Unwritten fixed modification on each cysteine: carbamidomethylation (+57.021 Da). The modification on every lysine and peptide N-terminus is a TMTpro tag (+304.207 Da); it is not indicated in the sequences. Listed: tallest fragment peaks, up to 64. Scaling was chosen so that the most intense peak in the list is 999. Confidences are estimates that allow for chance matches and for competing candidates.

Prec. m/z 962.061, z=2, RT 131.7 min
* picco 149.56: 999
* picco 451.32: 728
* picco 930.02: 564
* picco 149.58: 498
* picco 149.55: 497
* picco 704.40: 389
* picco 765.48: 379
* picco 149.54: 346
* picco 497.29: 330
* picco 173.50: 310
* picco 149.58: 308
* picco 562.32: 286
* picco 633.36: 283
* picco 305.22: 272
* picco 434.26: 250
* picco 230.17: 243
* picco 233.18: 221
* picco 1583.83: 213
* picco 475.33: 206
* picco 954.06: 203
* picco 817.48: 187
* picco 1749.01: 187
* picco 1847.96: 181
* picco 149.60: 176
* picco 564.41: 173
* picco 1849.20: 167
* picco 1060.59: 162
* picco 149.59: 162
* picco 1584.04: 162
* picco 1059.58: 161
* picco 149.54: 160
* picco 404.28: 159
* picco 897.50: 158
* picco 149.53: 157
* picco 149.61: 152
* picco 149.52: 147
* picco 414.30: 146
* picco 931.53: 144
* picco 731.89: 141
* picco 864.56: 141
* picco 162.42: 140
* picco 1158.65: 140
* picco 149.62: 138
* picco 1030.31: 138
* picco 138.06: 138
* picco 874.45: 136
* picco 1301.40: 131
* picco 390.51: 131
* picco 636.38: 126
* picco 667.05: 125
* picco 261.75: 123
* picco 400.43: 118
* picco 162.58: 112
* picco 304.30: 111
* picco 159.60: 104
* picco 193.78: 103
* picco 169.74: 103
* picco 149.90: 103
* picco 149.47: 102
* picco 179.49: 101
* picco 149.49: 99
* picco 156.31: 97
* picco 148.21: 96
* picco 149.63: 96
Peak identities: 451.32 y1 +K, 564.41 y2 +I, 765.48 y4 +NS, 864.56 y5 +V, 434.26 b1 +E, 562.32 b2 +Q, 633.36 b3 +A, 704.40 b4 +A, 817.48 b5 +L, 931.53 b6 +N, 1059.58 b7 +Q, 1158.65 b8 +V, 305.22 whole tag, 1060.59 b7 isotope
Assignment: EQAALNQVNSIK (near certain, 99%)
PTMs: only the fixed ones | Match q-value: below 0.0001 | Neutral mass: 1922.107 Da

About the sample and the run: organism=Mus musculus. Protein digestion was performed with trypsin. Spectra were acquired by HCD fragmentation; the instrument was Orbitrap Fusion.